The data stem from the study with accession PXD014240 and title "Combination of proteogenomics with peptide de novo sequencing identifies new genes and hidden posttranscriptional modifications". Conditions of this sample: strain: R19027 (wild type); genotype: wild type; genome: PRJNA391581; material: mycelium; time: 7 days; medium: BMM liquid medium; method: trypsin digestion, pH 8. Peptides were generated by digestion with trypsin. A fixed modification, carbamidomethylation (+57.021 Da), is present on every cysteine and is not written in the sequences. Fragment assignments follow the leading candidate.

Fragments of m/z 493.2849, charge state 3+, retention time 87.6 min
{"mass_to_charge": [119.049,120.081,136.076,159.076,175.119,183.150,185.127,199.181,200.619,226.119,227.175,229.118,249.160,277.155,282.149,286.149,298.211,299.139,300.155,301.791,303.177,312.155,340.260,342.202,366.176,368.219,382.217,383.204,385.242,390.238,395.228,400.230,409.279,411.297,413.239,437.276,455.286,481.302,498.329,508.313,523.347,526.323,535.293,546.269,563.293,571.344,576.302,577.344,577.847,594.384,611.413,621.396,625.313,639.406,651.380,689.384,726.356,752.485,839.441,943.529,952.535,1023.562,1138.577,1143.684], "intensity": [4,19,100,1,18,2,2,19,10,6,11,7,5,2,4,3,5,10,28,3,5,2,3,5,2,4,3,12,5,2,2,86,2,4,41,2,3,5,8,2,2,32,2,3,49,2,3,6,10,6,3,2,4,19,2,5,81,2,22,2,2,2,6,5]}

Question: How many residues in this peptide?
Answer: 12 residues.

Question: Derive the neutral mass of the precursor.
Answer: 1476.833 Da. Working: subtract the proton mass 1.00728 from the m/z, then multiply by 3.

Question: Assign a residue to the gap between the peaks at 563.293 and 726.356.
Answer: The match is tyrosine (Y): gap 163.063, residue mass 163.063.

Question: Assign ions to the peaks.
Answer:
| m/z | ion |
|---|---|
| 175.119 | y1 +R |
| 303.177 | y2 +Q |
| 400.230 | y3 +P |
| 200.619 | y3²⁺ |
| 563.293 | y4 +Y |
| 282.149 | y4²⁺ |
| 726.356 | y5 +Y |
| 839.441 | y6 +L |
| 1023.562 | y8 +AL |
| 227.175 | b2 +LL |
| 340.260 | b3 +I |
| 455.286 | b4 +D |
| 526.323 | b5 +A |
| 639.406 | b6 +L |
| 752.485 | b7 +L |
| 286.149 | y2-NH3 |
| 382.217 | y3-H2O |
| 383.204 | y3-NH3 |
| 546.269 | y4-NH3 |
| 437.276 | b4-H2O |
| 508.313 | b5-H2O |
| 621.396 | b6-H2O |
| 199.181 | a2 |
| 498.329 | a5 |
| 611.413 | a6 |
| 185.127 | internal-AL |
| 226.119 | internal-PQ |
| 229.118 | internal-ID |
| 249.160 | internal-LY-CO |
| 277.155 | internal-LY |
| 298.211 | internal-ALL |
| 300.155 | internal-IDA |
| 342.202 | internal-LID |
| 390.238 | internal-LLY |
| 413.239 | internal-LIDA |
| 136.076 | imm(Y) |

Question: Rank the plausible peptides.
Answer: LLIDALLYYPQR
Conf.: 0.99

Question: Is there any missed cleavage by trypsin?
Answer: No site was missed.

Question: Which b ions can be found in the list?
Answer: b2, b3, b4, b5, b6 and b7.